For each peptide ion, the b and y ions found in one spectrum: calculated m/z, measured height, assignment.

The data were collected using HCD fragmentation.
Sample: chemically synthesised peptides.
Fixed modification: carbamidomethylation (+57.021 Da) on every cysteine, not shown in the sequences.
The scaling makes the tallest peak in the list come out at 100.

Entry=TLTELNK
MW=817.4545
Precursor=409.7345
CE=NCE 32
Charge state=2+
147.113;42 [y1]
215.139;39 [b2]
252.145;2 [y4²⁺]
261.156;48 [y2]
316.187;1 [b3]
374.240;30 [y3]
503.282;11 [y4]
604.330;100 [y5]
672.356;2 [b6]
717.414;9 [y6]

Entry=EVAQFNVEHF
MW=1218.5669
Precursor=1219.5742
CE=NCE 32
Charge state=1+
229.118;16 [b2]
300.155;9 [b3]
303.145;100 [y2]
428.214;24 [b4]
432.188;39 [y3]
531.256;26 [y4]
575.282;13 [b5]
645.299;36 [y5]
689.325;32 [b6]
788.394;22 [b7]
792.367;23 [y6]
917.436;17 [b8]
991.463;19 [y8]
1054.495;28 [b9]

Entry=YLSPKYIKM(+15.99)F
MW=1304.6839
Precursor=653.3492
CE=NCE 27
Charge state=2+
166.086;10 [y1]
277.155;95 [b2]
313.122;55 [y2]
364.187;39 [b3]
423.233;7 [y6²⁺]
433.245;5 [b7²⁺]
441.217;28 [y3]
471.760;37 [y7²⁺]
497.292;2 [b8²⁺]
515.276;100 [y8²⁺]
554.301;12 [y4]
570.810;21 [b9²⁺]
571.818;17 [y9²⁺]
589.334;26 [b5]
717.364;13 [y5]
752.398;19 [b6]
845.459;10 [y6]
865.482;49 [b7]
942.512;81 [y7]
993.577;62 [b8]
1029.544;91 [y8]
1142.628;6 [y9]

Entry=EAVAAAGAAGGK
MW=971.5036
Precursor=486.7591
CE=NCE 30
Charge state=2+
147.113;2 [y1]
201.087;50 [b2]
204.134;4 [y2]
261.156;14 [y3]
300.155;17 [b3]
301.666;2 [y8²⁺]
332.193;12 [y4]
337.185;2 [y9²⁺]
371.193;5 [b4]
386.719;2 [y10²⁺]
403.230;7 [y5]
442.230;3 [b5]
460.251;47 [y6]
531.289;79 [y7]
602.326;91 [y8]
673.363;100 [y9]
772.431;27 [y10]
843.468;2 [y11]

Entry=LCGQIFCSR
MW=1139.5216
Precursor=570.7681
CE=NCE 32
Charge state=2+
175.119;11 [y1]
262.151;6 [y2]
274.122;23 [b2]
285.129;11 [y4²⁺]
331.143;4 [b3]
422.182;15 [y3]
459.202;8 [b4]
514.226;7 [y8²⁺]
569.250;47 [y4]
572.286;1 [b5]
682.334;34 [y5]
810.393;17 [y6]
867.414;100 [y7]
1027.445;20 [y8]

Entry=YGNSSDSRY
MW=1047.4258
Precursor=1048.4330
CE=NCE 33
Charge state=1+
221.092;3 [b2]
335.135;3 [b3]
338.182;4 [y2]
422.167;4 [b4]
425.214;100 [y3]
509.199;2 [b5]
540.241;3 [y4]
624.226;4 [b6]
627.273;3 [y5]
867.359;17 [b8]
885.370;85 [y8]

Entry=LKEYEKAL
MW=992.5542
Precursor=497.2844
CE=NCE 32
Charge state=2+
132.102;25 [y1]
203.139;24 [y2]
242.186;34 [b2]
331.234;35 [y3]
371.229;24 [b3]
396.219;2 [b6²⁺]
431.737;17 [b7²⁺]
440.742;100 [y7²⁺]
460.277;17 [y4]
534.292;3 [b4]
623.340;31 [y5]
663.335;12 [b5]
752.383;81 [y6]
791.430;13 [b6]
862.467;12 [b7]
880.477;29 [y7]

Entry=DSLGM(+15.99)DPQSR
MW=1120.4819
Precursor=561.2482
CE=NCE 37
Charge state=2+
175.119;4 [y1]
203.066;11 [b2]
262.151;5 [y2]
316.150;1 [b3]
373.172;4 [b4]
375.166;1 [y6²⁺]
390.210;2 [y3]
487.262;100 [y4]
602.289;13 [y5]
749.325;6 [y6]
806.346;27 [y7]
919.430;2 [y8]

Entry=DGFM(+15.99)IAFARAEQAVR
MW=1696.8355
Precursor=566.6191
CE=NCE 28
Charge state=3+
173.056;3 [b2]
175.119;3 [y1]
320.124;15 [b3]
415.236;3 [y7²⁺]
450.754;10 [y8²⁺]
467.159;15 [b4]
473.283;2 [y4]
524.288;32 [y9²⁺]
559.807;100 [y10²⁺]
580.244;2 [b5]
616.349;82 [y11²⁺]
651.281;1 [b6]
689.867;59 [y12²⁺]
763.401;6 [y13²⁺]